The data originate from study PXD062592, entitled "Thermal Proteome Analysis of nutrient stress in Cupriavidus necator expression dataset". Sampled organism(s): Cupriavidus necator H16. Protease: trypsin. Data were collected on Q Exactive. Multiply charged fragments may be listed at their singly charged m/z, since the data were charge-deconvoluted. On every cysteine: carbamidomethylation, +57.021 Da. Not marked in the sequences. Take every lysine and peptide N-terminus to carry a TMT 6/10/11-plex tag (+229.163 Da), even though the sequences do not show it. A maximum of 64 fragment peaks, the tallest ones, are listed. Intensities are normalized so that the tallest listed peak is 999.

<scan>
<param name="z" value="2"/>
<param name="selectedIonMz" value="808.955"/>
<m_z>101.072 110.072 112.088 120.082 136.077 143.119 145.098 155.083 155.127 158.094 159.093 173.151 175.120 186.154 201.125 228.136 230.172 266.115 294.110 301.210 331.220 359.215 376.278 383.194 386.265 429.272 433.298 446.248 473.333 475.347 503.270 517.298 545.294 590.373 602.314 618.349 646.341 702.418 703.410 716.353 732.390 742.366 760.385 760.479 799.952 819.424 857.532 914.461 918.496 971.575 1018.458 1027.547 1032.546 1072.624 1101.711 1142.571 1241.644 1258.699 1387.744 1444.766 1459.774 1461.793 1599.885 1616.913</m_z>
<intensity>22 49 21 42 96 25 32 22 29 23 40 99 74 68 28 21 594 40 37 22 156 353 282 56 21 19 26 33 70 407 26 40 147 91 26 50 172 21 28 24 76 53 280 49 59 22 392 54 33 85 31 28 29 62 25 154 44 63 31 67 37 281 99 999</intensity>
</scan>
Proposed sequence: EWTNPGLDVK - 99%
Modified residues: only the fixed ones
Chemical formula: C68[13C]8H119N15[15N]2O21
Calculated monoisotopic mass: 1615.8976 Da
Intensity explained: 74%
Backbone bonds with an ion: 9 of 9
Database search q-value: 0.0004
Order not fixed by the main ion series: none
Ions assigned: precursor+ = 1616.91; tag ion = 230.17; y2+ = 475.35; y6+ = 857.53; b1+ = 359.22; y1+ = 376.28; b4+ = 760.39; b3+ = 646.34; a1+ = 331.22; b8+ = 1142.57; b2+ = 545.29; y3+ = 590.37; y7+ = 971.58; a4+ = 732.39; y9+ = 1258.70; y8+ = 1072.62; precursor-H2O++ = 799.95; int PGLD = 383.19; b6+ = 914.46; a3+ = 618.35; y5+ = 760.48; b9+ = 1241.64; imm W = 159.09; a2+ = 517.30; b7+ = 1027.55; int PG = 155.08; y6++ = 429.27